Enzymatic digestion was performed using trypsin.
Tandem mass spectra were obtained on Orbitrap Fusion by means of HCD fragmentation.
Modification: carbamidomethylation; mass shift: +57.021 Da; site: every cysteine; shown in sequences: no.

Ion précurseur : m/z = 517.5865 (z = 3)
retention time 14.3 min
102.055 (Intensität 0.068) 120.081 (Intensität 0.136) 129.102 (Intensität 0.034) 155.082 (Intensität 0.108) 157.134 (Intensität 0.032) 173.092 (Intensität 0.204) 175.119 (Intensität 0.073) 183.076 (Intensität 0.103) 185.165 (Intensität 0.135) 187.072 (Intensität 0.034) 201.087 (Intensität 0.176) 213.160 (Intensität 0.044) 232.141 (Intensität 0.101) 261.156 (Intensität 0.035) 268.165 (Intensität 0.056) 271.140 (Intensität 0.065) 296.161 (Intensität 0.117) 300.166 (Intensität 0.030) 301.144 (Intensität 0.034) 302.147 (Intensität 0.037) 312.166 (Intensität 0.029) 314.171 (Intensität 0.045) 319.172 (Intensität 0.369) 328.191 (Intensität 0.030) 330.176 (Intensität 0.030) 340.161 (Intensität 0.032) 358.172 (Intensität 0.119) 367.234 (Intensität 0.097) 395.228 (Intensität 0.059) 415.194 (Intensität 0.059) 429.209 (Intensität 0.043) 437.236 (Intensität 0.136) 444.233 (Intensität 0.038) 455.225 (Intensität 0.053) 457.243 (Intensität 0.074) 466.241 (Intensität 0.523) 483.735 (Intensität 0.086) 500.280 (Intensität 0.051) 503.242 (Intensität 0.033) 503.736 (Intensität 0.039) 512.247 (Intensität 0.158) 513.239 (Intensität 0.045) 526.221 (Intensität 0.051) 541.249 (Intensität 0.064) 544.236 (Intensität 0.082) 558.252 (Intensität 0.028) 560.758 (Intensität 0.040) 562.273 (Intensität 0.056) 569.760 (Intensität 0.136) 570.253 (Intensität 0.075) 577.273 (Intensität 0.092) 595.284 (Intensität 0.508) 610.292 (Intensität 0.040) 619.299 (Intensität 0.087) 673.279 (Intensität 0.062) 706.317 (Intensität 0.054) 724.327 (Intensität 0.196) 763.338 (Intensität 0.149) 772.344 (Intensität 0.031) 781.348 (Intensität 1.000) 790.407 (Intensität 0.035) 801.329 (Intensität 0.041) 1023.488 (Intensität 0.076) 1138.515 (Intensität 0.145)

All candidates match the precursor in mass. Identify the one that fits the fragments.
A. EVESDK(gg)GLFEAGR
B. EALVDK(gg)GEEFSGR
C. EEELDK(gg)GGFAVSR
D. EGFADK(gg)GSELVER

Best fit: B
Matched ions (b and y): 2 for A, 14 for B, 1 for C and 2 for D.

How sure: 99%
Peak identities:
102.055: a1
120.081: immonium F
173.092: a2
175.119: y1
183.076: b2-H2O
185.165: internal LV-CO
187.072: internal GE
201.087: b2
213.160: internal LV
232.141: y2
296.161: b3-H2O
300.166: internal K(gg)G
302.147: y3-NH3
314.171: b3
319.172: y3
330.176: internal DK(gg)-CO
358.172: internal DK(gg)
395.228: b4-H2O
415.194: internal DK(gg)G
429.209: internal K(gg)GE
457.243: internal VDK(gg)
466.241: y4
503.242: y8-H2O^2
503.736: y8-NH3^2
512.247: y8^2
544.236: internal DK(gg)GE
558.252: internal K(gg)GEE
560.758: y9-H2O^2
569.760: y9^2
577.273: y5-H2O
595.284: y5
610.292: y10-H2O^2
619.299: y10^2
706.317: y6-H2O
724.327: y6
763.338: y7-H2O
781.348: y7
1023.488: y8
1138.515: y9